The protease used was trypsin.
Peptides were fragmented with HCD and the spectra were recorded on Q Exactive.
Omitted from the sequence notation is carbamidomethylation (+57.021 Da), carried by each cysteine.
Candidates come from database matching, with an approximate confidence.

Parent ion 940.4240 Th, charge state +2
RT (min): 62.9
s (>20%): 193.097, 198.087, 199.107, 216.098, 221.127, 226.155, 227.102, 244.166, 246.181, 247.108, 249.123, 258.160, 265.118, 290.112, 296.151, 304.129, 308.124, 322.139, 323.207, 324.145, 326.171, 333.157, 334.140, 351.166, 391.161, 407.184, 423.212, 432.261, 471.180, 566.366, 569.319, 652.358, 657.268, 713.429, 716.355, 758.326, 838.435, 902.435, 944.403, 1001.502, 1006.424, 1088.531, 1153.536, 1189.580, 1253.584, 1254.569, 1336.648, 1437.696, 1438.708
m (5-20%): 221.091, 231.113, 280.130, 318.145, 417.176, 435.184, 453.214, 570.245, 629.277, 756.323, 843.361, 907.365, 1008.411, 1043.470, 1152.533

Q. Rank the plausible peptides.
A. ASGYTFTSYWM(+15.99)HWVK
Match confidence: probable

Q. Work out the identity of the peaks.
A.
mz,ion
569.319,y4
198.087,b3-H2O
1189.580,y9-CH4SO
432.261,y3
652.358,y5-CH4SO
1088.531,y8-CH4SO
838.435,y6-CH4SO
1336.648,y10-CH4SO
902.435,y6
716.355,y5
1438.708,y11-CH4SO M+1
1437.696,y11-CH4SO
246.181,y2
216.098,b3
1153.536,y8 M+1
1001.502,y7-CH4SO
1253.584,y9
1152.533,y8

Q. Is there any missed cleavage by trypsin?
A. Zero missed sites.